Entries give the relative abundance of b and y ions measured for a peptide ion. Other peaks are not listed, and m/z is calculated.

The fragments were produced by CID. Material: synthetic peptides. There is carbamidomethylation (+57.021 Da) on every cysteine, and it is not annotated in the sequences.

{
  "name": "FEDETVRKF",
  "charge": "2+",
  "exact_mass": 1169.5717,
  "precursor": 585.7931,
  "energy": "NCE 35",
  "m_z": [277.118, 294.181, 325.703, 390.224, 392.145, 439.206, 447.738, 450.282, 503.254, 512.259, 521.188, 549.351, 622.235, 650.398, 721.304, 779.441, 877.405, 894.468, 1005.500, 1023.511],
  "intensity": [430, 80, 50, 100, 360, 150, 970, 270, 500, 1000, 90, 260, 30, 590, 20, 510, 290, 990, 80, 90],
  "annotation": ["b2+", "y2+", "y5++", "y6++", "b3+", "b7++", "y7++", "y3+", "b8++", "y8++", "b4+", "y4+", "b5+", "y5+", "b6+", "y6+", "b7+", "y7+", "b8+", "y8+"]
}

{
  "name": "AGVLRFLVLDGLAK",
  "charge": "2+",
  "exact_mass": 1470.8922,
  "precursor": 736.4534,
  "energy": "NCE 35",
  "m_z": [218.150, 331.234, 341.218, 388.255, 428.774, 485.316, 497.319, 503.282, 542.829, 571.340, 616.366, 622.890, 627.882, 644.388, 663.401, 672.424, 700.935, 715.435, 757.472, 828.519, 856.540, 969.624, 975.587, 1084.651, 1131.688, 1141.673, 1254.757, 1325.794, 1343.841],
  "intensity": [60, 20, 10, 470, 10, 20, 60, 100, 10, 60, 160, 40, 20, 30, 10, 20, 20, 130, 140, 70, 320, 210, 90, 1000, 10, 260, 330, 370, 50],
  "annotation": ["y2+", "y3+", "b4+", "y4+", "b8++", "b9++", "b5+", "y5+", "b10++", "b11++", "y6+", "y11++", "b12++", "b6+", "b13++", "y12++", "y13++", "y7+", "b7+", "y8+", "b8+", "b9+", "y9+", "b10+", "y10+", "b11+", "b12+", "b13+", "y12+"]
}

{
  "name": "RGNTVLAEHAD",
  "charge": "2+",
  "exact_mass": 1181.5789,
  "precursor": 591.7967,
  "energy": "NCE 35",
  "m_z": [342.141, 471.183, 489.759, 525.278, 528.289, 542.221, 641.373, 655.305, 712.410, 841.453, 978.512],
  "intensity": [80, 30, 1000, 660, 60, 50, 110, 30, 130, 450, 30],
  "annotation": ["y3+", "y4+", "b9++", "b10++", "b5+", "y5+", "b6+", "y6+", "b7+", "b8+", "b9+"]
}

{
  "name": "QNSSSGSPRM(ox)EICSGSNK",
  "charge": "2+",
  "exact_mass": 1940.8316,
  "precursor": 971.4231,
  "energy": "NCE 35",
  "m_z": [492.241, 652.272, 765.356, 850.372, 898.370, 907.394, 1177.490, 1290.574, 1294.588],
  "intensity": [333, 1000, 667, 667, 1000, 1000, 333, 667, 667],
  "annotation": ["y5+", "y6+", "y7+", "y16++", "b17++", "y17++", "b11+", "b12+", "y11+"]
}

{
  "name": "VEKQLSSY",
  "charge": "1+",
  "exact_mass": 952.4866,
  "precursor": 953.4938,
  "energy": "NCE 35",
  "m_z": [356.145, 357.213, 469.229, 485.272, 597.288, 598.356, 685.388, 725.383, 772.420, 854.425],
  "intensity": [20, 90, 10, 660, 250, 730, 720, 910, 1000, 60],
  "annotation": ["y3+", "b3+", "y4+", "b4+", "y5+", "b5+", "b6+", "y6+", "b7+", "y7+"]
}

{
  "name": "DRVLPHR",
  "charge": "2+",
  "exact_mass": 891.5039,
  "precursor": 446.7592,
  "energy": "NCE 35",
  "m_z": [175.119, 242.648, 272.135, 311.195, 312.178, 359.703, 371.204, 389.246, 409.231, 484.288, 522.315, 581.341, 621.383, 718.399],
  "intensity": [210, 10, 40, 20, 40, 70, 30, 1000, 110, 50, 50, 10, 100, 260],
  "annotation": ["y1+", "b4++", "b2+", "y5++", "y2+", "b6++", "b3+", "y6++", "y3+", "b4+", "y4+", "b5+", "y5+", "b6+"]
}

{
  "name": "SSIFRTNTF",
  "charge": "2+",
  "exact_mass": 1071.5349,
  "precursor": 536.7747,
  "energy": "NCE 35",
  "m_z": [166.086, 175.071, 267.134, 288.155, 381.177, 403.711, 435.224, 449.743, 454.235, 482.225, 493.259, 591.325, 638.326, 692.373, 785.394, 806.416, 898.478, 907.463],
  "intensity": [160, 70, 230, 140, 40, 10, 100, 980, 600, 120, 20, 370, 360, 190, 1000, 400, 250, 520],
  "annotation": ["y1+", "b2+", "y2+", "b3+", "y3+", "b7++", "b4+", "y7++", "b8++", "y4+", "y8++", "b5+", "y5+", "b6+", "y6+", "b7+", "y7+", "b8+"]
}

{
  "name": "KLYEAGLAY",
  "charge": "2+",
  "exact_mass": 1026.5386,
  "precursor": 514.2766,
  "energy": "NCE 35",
  "m_z": [182.081, 242.186, 253.118, 366.202, 388.221, 405.250, 423.224, 494.261, 534.292, 605.329, 623.304, 662.351, 775.435, 786.367, 846.472],
  "intensity": [310, 40, 280, 10, 70, 70, 260, 90, 110, 120, 60, 40, 550, 40, 1000],
  "annotation": ["y1+", "b2+", "y2+", "y3+", "b7++", "b3+", "y4+", "y5+", "b4+", "b5+", "y6+", "b6+", "b7+", "y7+", "b8+"]
}

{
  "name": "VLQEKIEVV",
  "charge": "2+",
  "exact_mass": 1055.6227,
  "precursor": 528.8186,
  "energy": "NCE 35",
  "m_z": [213.160, 217.155, 341.218, 346.197, 420.745, 422.742, 470.261, 479.284, 587.376, 598.356, 711.440, 716.419, 840.483, 844.477, 939.551],
  "intensity": [50, 130, 40, 10, 200, 160, 1000, 60, 20, 20, 40, 80, 240, 140, 150],
  "annotation": ["b2+", "y2+", "b3+", "y3+", "b7++", "y7++", "b4+", "y8++", "y5+", "b5+", "b6+", "y6+", "b7+", "y7+", "b8+"]
}

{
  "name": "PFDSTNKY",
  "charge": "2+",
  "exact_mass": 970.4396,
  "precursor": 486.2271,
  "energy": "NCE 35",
  "m_z": [182.081, 245.128, 310.176, 360.155, 364.167, 395.690, 424.219, 437.701, 447.187, 525.267, 548.235, 612.299, 662.278, 727.326, 790.373, 874.394],
  "intensity": [160, 300, 70, 350, 10, 140, 60, 10, 100, 60, 70, 280, 120, 1000, 280, 300],
  "annotation": ["y1+", "b2+", "y2+", "b3+", "y6++", "b7++", "y3+", "y7++", "b4+", "y4+", "b5+", "y5+", "b6+", "y6+", "b7+", "y7+"]
}

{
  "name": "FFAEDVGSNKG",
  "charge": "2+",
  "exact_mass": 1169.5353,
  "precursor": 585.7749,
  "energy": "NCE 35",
  "m_z": [204.134, 295.144, 318.177, 366.181, 405.209, 438.707, 462.231, 495.224, 512.241, 548.259, 561.299, 610.251, 676.326, 709.319, 766.341, 805.369, 853.373, 876.406, 967.416, 1023.474],
  "intensity": [10, 290, 30, 90, 60, 20, 290, 90, 100, 450, 170, 100, 190, 220, 60, 240, 50, 1000, 130, 40],
  "annotation": ["y2+", "b2+", "y3+", "b3+", "y4+", "y9++", "y5+", "b4+", "y10++", "b10++", "y6+", "b5+", "y7+", "b6+", "b7+", "y8+", "b8+", "y9+", "b9+", "y10+"]
}

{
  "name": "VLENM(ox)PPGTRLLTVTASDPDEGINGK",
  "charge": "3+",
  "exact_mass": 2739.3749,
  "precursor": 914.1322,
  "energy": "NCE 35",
  "m_z": [318.177, 342.202, 366.680, 415.206, 431.261, 456.245, 472.720, 488.283, 516.236, 551.754, 602.278, 603.281, 612.824, 617.325, 651.812, 669.366, 700.333, 702.336, 719.890, 732.352, 769.424, 797.386, 815.420, 819.948, 829.405, 854.408, 855.466, 893.471, 898.982, 944.432, 955.455, 956.496, 972.505, 1005.022, 1021.032, 1031.464, 1062.536, 1069.558, 1102.501, 1111.556, 1127.057, 1143.076, 1155.568, 1200.097, 1203.549, 1212.110, 1224.641, 1264.619, 1269.131, 1297.642, 1302.617, 1321.161, 1337.725, 1403.665, 1438.772, 1537.841],
  "intensity": [50, 10, 10, 20, 10, 50, 20, 70, 10, 20, 50, 150, 50, 100, 50, 100, 600, 80, 130, 50, 310, 120, 50, 160, 1000, 80, 220, 340, 400, 360, 30, 670, 30, 60, 60, 650, 90, 630, 370, 50, 70, 60, 50, 70, 470, 250, 40, 50, 60, 60, 90, 40, 70, 80, 50, 60],
  "annotation": ["y3+", "b3+", "y7++", "y8++", "y4+", "b4+", "y9++", "y5+", "y10++", "y11++", "y12++", "b5+", "b11++", "y6+", "y13++", "b12++", "b6+", "y14++", "b13++", "y7+", "b14++", "b7+", "y16++", "b15++", "y8+", "b8+", "b16++", "y17++", "b17++", "y9+", "b9+", "b18++", "y19++", "b19++", "y20++", "y10+", "b20++", "y21++", "y11+", "b10+", "b21++", "y22++", "b22++", "y23++", "y12+", "b23++", "b11+", "y24++", "b24++", "b25++", "y13+", "y25++", "b12+", "y14+", "b13+", "b14+"]
}

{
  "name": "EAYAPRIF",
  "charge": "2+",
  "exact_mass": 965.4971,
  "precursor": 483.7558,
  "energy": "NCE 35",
  "m_z": [166.086, 201.087, 279.170, 364.150, 383.716, 401.216, 419.235, 435.187, 532.324, 603.361, 766.425, 801.425],
  "intensity": [40, 20, 10, 20, 70, 30, 10, 60, 1000, 90, 50, 10],
  "annotation": ["y1+", "b2+", "y2+", "b3+", "y6++", "b7++", "y7++", "b4+", "y4+", "y5+", "y6+", "b7+"]
}